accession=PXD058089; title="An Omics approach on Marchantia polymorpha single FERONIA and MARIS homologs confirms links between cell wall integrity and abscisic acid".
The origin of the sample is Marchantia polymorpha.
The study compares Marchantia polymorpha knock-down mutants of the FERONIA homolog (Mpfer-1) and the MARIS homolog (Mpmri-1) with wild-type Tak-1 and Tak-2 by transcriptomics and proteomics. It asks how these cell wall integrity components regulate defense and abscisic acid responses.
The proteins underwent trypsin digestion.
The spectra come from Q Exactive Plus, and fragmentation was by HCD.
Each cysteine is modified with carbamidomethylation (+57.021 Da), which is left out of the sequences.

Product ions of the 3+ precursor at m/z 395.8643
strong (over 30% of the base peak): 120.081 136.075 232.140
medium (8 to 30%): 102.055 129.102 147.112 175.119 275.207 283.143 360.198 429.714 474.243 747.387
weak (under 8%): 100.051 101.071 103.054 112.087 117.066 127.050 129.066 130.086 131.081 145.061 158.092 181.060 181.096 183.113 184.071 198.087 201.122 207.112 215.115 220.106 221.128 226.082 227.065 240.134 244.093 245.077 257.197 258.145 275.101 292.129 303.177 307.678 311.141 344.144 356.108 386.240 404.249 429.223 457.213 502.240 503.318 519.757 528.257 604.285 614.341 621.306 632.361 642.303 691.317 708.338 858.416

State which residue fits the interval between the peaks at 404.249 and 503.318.
It works out to 99.069, which fits valine (V) (residue mass 99.068).

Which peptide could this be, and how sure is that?
FYQDEVEKK [high]

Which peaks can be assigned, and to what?
120.081 imm(F); 136.075 imm(Y); 129.102 y1-H2O; 147.112 y1; 283.143 a2; 429.714 y7-NH3 2+; 275.207 y2; 747.387 y6; 102.055 imm(E); 130.086 y1-NH3; 240.134 internal EK-H2O; 429.223 y7-H2O 2+; 404.249 y3; 101.071 imm(Q); 386.240 y3-H2O; 503.318 y4; 292.129 internal YQ; 307.678 y5-H2O 2+; 519.757 y8 2+; 858.416 y7-NH3; 632.361 y5; 244.093 internal QD; 311.141 b2; 245.077 internal DE; 227.065 internal DE-H2O; 344.144 internal DEV; 258.145 internal EK; 257.197 y2-H2O

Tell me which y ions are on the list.
y1, y2, y3, y4, y5, y6 and y8.

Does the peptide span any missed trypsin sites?
After K8; 1 in total.

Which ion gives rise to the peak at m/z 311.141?
What appears at m/z 311.141 is b2, namely the first 2 residues (FY), charge 1+.

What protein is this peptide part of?
Kinesin motor domain-containing protein (AXG93_4413s1040, A0A176W369), residues 403 to 411.